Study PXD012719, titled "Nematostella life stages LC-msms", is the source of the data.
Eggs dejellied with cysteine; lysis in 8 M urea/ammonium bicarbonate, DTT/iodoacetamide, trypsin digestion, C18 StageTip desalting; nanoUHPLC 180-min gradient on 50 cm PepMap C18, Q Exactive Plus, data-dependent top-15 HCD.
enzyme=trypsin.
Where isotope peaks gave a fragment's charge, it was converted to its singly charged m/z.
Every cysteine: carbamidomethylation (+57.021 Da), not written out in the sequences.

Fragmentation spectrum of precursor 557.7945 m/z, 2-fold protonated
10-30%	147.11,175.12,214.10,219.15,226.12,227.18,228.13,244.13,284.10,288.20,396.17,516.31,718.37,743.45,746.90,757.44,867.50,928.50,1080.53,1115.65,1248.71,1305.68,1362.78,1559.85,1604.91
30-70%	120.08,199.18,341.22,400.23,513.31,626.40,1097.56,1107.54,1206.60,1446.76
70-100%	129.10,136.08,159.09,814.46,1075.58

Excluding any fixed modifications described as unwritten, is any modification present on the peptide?
None to report.

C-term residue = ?
R, that is, arginine.

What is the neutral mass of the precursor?
1113.574 Da, where the mass equals 2 times (m/z − 1.00728).

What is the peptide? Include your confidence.
WNGMILGPAR
Posterior probability: 0.99
Close rivals: none found

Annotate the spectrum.
159.09 is imm(W), 814.46 is y8, 513.31 is y5, 400.23 is y4, 626.40 is y6, 928.50 is y9, 284.10 is b2-NH3, 175.12 is y1, 226.12 is int. GPA, 757.44 is y7